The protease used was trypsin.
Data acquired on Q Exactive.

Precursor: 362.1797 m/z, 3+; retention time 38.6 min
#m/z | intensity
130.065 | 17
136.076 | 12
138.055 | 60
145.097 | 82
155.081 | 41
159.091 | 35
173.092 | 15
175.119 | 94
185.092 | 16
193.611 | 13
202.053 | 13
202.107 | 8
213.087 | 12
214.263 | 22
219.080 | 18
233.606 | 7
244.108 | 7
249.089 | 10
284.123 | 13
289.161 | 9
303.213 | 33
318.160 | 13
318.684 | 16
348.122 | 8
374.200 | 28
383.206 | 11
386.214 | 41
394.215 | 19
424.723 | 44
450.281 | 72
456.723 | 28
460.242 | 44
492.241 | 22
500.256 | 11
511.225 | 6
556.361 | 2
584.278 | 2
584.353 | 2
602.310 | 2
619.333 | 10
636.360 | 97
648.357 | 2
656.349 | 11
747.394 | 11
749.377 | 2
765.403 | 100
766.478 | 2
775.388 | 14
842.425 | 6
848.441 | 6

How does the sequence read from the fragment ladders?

In neutral form, the 3+ precursor at m/z 362.1797 has a mass of 1083.517 Da.

The y ladder begins at 19.018 (water plus a proton) and is read from the C-terminus:
y1 175.119: +156.101 = R
y2 303.213: +128.094 = K
y3 450.281: +147.068 = F
y4 636.360: +186.079 = W
y5 765.403: +129.043 = E
Taking the last y ion from MH+ leaves 319.12 = an unresolved gap

Reading, N- to C-terminus: (319.12 Da)EWFKR (unresolved stretches are given as masses).

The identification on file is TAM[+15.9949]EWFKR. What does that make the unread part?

The gap of 319.12 is TAM[+15.9949], calculated 319.120.
Its calculated mass is 1083.517 Da, and the precursor gives 1083.517.

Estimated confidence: near certain, 99%
Peaks accounted for:
175.119,y1 +R
303.213,y2 +K
450.281,y3 +F
636.360,y4 +W
318.684,y4^2
765.403,y5 +E
383.206,y5^2
456.723,y6^2 +M[+15.9949]
492.241,y7^2 +A
173.092,b2 +TA
619.333,y4-NH3
747.394,y5-H2O
374.200,y5-H2O^2
848.441,y6-CH4SO
424.723,y6-CH4SO^2
460.242,y7-CH4SO^2
155.081,b2-H2O
145.097,a2
219.080,internal AM[+15.9949]
348.122,internal AM[+15.9949]E
159.091,W immonium